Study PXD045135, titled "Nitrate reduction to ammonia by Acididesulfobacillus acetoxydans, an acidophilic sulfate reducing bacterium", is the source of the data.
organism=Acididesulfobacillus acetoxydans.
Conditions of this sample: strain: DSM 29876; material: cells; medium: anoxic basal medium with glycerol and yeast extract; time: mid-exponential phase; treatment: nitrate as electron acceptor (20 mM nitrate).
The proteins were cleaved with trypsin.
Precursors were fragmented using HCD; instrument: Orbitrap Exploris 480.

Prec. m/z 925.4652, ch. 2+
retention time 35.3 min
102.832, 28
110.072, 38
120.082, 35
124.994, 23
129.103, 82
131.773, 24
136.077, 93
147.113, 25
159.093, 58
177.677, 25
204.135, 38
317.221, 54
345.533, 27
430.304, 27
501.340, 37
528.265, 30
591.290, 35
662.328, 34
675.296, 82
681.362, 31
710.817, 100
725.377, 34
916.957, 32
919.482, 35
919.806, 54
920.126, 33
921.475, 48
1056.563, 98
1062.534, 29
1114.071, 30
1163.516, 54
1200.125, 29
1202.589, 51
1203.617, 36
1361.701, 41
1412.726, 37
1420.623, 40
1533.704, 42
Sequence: RPGGGMSPMEYWALLGK
Chance of being right: 90%
PTMs: none | Error: +7.8 ppm | Share of listed intensity explained: 46% | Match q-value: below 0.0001 | Protein match: Antifreeze-like/N-acetylneuraminic acid synthase C-terminal (DEACI_2064, A0A8S0WRA5) | Taxon: Acididesulfobacillus acetoxydans | Measured neutral mass: 1848.916 Da | Residues whose order the peaks leave open: R1-Y11
Fragment matches:
  147.113 y1
  204.135 y2
  317.221 y3
  430.304 y4
  501.340 y5
  1163.516 b11
  675.296 b12^2
  1420.623 b13
  710.817 b13^2
  1533.704 b14
  129.103 y1-H2O
  916.957 parent-NH3^2
  136.077 immonium Y
  159.093 immonium W